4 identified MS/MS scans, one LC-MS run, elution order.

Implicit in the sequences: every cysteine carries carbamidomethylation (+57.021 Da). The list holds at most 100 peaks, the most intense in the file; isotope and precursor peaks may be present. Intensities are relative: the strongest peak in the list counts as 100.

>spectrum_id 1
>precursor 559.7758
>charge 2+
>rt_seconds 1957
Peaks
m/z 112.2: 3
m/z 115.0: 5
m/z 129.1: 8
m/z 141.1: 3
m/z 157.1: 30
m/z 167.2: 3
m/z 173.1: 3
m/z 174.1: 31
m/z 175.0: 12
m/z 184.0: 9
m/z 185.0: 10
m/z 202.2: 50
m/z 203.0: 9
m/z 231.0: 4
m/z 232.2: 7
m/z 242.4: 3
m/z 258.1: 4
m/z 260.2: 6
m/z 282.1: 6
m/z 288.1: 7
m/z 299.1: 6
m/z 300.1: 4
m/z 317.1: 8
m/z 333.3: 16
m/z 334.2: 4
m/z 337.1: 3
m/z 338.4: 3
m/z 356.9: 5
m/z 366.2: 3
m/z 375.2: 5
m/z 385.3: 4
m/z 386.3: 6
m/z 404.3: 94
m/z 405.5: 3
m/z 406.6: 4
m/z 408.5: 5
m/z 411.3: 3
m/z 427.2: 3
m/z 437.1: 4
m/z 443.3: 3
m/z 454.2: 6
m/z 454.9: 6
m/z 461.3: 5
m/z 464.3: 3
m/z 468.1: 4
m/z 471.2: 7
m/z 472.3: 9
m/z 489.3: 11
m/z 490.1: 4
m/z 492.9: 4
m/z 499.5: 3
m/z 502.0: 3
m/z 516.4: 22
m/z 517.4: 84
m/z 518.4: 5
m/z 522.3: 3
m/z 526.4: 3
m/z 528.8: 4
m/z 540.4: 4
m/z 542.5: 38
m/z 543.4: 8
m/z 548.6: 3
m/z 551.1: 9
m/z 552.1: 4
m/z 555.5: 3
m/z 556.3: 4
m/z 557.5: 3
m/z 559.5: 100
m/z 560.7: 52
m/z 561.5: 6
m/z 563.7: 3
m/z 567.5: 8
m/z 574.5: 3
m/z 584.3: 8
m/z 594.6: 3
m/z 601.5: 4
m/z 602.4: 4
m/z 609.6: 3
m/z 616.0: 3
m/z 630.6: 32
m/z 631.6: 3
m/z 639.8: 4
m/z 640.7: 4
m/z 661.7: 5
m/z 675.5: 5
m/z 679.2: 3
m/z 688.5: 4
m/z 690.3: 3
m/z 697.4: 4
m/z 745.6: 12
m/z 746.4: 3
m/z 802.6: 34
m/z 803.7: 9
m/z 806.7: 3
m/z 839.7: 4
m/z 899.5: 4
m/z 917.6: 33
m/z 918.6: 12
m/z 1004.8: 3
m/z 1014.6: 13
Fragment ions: 232.2 [y2] | 333.3 [y3] | 404.3 [y4] | 517.4 [y5] | 630.6 [y6] | 745.6 [y7] | 802.6 [y8] | 917.6 [y9] | 202.2 [b2] | 317.1 [b3] | 489.3 [b5] | 602.4 [b6] | 386.3 [y4-18] | 499.5 [y5-18] | 471.2 [b5-18] | 472.3 [b5-17] | 584.3 [b6-18] | 697.4 [b7-18] | 551.1 [parent-18(2+)] | 490.1 [b5 isotope] | 518.4 [y5 isotope] | 631.6 [y6 isotope] | 746.4 [y7 isotope] | 803.7 [y8 isotope] | 918.6 [y9 isotope]
Candidate: NSDGDLIATGR
Certainty: high, 99%

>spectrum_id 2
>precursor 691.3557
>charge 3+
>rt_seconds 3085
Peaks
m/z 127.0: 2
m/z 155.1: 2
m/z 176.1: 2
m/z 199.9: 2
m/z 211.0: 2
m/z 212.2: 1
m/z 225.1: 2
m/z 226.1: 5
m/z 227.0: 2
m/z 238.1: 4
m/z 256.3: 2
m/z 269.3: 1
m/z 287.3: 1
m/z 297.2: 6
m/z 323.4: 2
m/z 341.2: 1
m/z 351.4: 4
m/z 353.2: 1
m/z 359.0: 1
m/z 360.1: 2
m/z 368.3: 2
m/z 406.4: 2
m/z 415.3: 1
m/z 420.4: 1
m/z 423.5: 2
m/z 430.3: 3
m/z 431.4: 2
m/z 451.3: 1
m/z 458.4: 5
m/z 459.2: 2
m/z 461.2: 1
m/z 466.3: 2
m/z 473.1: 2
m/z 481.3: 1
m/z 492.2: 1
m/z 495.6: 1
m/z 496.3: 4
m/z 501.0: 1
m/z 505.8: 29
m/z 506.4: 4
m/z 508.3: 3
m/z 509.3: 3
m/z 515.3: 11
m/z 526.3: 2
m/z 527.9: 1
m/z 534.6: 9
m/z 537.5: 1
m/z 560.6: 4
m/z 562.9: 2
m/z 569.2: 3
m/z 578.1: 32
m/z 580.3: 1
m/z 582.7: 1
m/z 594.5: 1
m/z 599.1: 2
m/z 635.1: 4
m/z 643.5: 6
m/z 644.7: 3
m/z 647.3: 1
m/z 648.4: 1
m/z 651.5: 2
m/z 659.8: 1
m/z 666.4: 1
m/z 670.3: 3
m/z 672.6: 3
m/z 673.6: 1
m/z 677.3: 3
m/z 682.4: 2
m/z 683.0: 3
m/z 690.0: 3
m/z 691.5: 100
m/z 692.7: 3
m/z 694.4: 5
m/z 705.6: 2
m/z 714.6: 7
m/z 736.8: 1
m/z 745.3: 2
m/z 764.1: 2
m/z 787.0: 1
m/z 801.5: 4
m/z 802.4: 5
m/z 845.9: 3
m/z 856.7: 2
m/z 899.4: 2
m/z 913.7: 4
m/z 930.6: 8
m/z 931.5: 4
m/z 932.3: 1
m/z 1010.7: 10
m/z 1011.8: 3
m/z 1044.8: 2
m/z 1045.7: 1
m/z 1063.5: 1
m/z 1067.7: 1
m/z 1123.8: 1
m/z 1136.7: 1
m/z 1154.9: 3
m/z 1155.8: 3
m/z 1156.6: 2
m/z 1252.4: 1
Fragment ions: 458.4 [y4] | 515.3 [y5] | 643.5 [y6] | 714.6 [y7] | 913.7 [y10] | 1010.7 [y11] | 505.8 [y11(2+)] | 1123.8 [y12] | 341.2 [b4] | 526.3 [b6] | 694.4 [b8] | 226.1 [b3-18] | 323.4 [b4-18] | 508.3 [b6-18] | 509.3 [b6-17] | 459.2 [y4 isotope] | 1011.8 [y11 isotope]
Candidate: EGGPNAPAPGTLPGAAAQGPVSR
Certainty: high, 99%

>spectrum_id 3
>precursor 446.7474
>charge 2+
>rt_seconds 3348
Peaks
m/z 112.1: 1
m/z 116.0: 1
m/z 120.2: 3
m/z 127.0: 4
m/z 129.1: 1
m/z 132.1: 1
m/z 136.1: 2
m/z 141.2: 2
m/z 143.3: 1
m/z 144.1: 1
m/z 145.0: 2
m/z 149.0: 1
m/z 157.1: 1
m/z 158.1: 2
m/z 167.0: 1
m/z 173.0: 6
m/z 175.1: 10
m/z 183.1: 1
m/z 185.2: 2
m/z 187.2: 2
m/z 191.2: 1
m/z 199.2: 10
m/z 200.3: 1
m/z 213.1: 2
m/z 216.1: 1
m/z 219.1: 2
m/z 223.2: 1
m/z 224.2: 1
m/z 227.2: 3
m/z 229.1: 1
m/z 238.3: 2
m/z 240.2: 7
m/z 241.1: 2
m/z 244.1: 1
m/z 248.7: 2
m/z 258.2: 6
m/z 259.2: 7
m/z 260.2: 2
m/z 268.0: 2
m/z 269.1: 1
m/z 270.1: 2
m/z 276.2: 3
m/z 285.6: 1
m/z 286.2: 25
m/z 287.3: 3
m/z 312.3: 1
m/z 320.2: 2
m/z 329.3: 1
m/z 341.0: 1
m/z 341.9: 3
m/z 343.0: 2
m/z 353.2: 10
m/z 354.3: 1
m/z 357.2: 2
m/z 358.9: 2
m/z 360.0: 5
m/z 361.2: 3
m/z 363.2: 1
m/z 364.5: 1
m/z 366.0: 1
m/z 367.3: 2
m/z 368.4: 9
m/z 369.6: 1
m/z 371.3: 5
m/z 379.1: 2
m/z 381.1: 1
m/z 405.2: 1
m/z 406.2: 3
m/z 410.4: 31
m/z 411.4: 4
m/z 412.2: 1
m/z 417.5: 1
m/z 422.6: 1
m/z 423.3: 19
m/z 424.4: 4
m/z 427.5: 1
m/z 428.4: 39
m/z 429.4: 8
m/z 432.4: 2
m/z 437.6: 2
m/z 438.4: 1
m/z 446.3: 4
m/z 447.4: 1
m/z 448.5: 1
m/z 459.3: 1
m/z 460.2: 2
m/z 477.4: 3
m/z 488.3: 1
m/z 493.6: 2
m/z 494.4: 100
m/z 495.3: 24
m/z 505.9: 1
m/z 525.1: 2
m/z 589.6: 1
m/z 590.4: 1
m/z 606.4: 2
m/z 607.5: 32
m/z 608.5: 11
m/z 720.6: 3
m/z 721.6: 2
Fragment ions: 175.1 [y1] | 276.2 [y2] | 423.3 [y3] | 494.4 [y4] | 607.5 [y5] | 720.6 [y6] | 173.0 [b2] | 286.2 [b3] | 158.1 [y1-17] | 259.2 [y2-17] | 406.2 [y3-17] | 371.3 [a4] | 120.2 [imm. F] | 424.4 [y3 isotope] | 495.3 [y4 isotope] | 608.5 [y5 isotope] | 721.6 [y6 isotope]
Candidate: GDLIAFTR
Certainty: high, 99%

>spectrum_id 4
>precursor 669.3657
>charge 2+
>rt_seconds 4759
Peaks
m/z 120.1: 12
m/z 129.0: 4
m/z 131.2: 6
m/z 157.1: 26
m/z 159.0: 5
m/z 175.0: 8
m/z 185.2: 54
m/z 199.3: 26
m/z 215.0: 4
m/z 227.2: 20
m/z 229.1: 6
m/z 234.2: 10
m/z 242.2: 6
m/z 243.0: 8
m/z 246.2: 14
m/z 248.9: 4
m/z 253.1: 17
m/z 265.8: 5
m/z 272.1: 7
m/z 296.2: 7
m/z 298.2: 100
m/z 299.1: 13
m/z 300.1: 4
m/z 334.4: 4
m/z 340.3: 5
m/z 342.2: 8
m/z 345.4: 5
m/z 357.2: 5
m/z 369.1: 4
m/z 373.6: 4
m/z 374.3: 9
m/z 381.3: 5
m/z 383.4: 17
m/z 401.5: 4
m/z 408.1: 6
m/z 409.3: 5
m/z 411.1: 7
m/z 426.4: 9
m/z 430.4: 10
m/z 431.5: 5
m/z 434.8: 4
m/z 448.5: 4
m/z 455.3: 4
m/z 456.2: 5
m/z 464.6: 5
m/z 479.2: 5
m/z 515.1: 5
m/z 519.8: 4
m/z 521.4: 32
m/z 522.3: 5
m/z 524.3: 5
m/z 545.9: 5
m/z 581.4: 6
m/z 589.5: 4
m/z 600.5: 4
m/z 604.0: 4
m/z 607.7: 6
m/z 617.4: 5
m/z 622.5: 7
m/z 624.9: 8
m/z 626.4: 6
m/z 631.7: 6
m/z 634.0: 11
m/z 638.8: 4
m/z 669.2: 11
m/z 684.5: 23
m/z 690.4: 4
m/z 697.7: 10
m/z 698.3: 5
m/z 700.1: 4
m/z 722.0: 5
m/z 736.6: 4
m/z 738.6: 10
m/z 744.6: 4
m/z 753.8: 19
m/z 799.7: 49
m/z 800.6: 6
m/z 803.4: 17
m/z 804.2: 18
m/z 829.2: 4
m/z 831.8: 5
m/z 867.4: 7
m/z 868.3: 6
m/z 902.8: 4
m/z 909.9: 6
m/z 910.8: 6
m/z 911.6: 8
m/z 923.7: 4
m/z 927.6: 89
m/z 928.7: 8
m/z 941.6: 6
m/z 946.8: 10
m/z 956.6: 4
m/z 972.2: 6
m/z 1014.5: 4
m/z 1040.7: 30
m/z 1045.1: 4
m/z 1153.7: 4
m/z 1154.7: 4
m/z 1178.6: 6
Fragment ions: 246.2 [y2] | 374.3 [y3] | 521.4 [y4] | 684.5 [y5] | 927.6 [y7] | 1040.7 [y8] | 1153.7 [y9] | 185.2 [b2] | 298.2 [b3] | 946.8 [b8-18] | 383.4 [a4] | 799.7 [y6 or b7-18] | 120.1 [imm. F] | 522.3 [y4 isotope] | 928.7 [y7 isotope]
Candidate: LALIQDYFQAR
Certainty: high, 99%

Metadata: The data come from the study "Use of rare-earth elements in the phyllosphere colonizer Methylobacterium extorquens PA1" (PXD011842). Species of origin: Methylorubrum extorquens PA1. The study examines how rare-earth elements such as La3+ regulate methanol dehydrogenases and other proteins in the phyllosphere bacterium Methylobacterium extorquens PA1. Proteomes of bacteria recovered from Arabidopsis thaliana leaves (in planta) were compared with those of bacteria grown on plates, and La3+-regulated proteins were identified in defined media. Sample details: strain: PA1; material: bacterial cells. Protein cleavage by trypsin. The measurements used Orbitrap Fusion as the mass spectrometer and HCD for fragmentation. The fragment scans are low resolution (about ±0.5 m/z).